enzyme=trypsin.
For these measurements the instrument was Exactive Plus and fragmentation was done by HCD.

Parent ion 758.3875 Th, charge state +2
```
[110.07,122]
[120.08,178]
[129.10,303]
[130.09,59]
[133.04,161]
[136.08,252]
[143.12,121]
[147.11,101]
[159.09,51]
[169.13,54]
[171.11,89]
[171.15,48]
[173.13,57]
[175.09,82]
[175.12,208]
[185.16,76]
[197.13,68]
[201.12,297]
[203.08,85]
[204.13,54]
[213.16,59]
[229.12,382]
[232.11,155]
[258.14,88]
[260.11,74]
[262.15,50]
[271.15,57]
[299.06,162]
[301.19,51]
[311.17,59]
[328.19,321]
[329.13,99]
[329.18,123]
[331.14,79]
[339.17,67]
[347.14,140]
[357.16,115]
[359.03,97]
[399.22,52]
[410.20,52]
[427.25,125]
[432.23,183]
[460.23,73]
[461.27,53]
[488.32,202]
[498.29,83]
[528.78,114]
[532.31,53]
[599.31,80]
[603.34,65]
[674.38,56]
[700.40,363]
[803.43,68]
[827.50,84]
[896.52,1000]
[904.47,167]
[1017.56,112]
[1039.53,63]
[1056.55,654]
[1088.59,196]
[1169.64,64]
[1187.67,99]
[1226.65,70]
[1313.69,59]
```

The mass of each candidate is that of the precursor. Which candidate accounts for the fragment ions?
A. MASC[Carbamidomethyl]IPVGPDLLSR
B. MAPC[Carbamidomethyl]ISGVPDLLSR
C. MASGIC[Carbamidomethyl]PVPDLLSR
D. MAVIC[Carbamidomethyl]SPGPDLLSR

Answer: C
Matching the b and y ions to the spectrum gives 8 for A, 7 for B, 14 for C and 7 for D.

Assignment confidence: secure
Peaks accounted for: 175.12 [y1 +R], 262.15 [y2 +S], 488.32 [y4 +LL], 603.34 [y5 +D], 700.40 [y6 +P], 896.52 [y8 +PV], 1056.55 [y9 +C[Carbamidomethyl]], 528.78 [y9++], 1169.64 [y10 +I], 1226.65 [y11 +G], 1313.69 [y12 +S], 203.08 [b2 +MA], 347.14 [b4 +SG], 460.23 [b5 +I], 1039.53 [y9-NH3], 329.13 [b4-H2O], 175.09 [a2], 432.23 [a5], 258.14 [int. SGI], 329.18 [int. ASGI], 331.14 [int. GIC[Carbamidomethyl]], 357.16 [int. C[Carbamidomethyl]PV], 133.04 [imm. C(cam)]
Another precursor seems to contribute: DIVVALTEAAAKEGK, charge 2, m/z 757.92; its peaks: 147.11 [y1], 204.13 [y2], 229.12 [b2], 328.19 [b3], 427.25 [b4], 461.27 [y4], 498.29 [b5], 532.31 [y5], 674.38 [y7], 803.43 [y8], 904.47 [y9], 1017.56 [y10], 1088.59 [y11], 1187.67 [y12]